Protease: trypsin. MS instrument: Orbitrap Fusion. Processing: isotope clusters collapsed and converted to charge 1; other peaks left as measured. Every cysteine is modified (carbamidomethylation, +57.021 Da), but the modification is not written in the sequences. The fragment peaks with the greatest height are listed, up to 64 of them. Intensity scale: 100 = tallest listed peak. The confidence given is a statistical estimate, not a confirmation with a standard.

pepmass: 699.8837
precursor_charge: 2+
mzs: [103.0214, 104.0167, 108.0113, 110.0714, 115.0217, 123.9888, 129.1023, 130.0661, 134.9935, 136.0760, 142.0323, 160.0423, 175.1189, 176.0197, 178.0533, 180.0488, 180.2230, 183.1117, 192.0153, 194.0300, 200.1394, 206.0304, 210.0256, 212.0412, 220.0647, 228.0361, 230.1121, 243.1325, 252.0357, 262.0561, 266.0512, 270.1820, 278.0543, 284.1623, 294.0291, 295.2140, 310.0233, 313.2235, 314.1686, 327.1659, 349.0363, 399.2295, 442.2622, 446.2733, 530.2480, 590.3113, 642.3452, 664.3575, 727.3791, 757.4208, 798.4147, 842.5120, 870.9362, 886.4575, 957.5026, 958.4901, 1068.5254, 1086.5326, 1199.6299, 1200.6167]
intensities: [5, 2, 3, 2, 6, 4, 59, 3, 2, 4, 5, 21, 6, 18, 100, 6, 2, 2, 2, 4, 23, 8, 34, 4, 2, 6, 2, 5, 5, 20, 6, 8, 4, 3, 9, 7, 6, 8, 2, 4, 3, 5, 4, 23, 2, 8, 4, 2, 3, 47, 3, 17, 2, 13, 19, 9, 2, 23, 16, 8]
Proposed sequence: AKLEAEPVDTGLR [0.99]
Mods: none; Molecular formula: C60H103N17O21; Calculated monoisotopic mass: 1397.7514 Da; Intensity explained: 32%; Backbone bonds with an ion: 8 of 12; Observed mass: 1397.753 Da; Order not shown by the fragments: P7-D9, T10-L12
Identified fragments: y1 175.1189, b2-NH3 183.1117, b2 200.1394, b3-H2O 295.2140, b3 313.2235, int LEA 314.1686, b4 442.2622, y4 446.2733, b6 642.3452, y12(2+) 664.3575, y7 757.4208, y8 886.4575, y9 957.5026, y10-H2O 1068.5254, y10 1086.5326, y11 1199.6299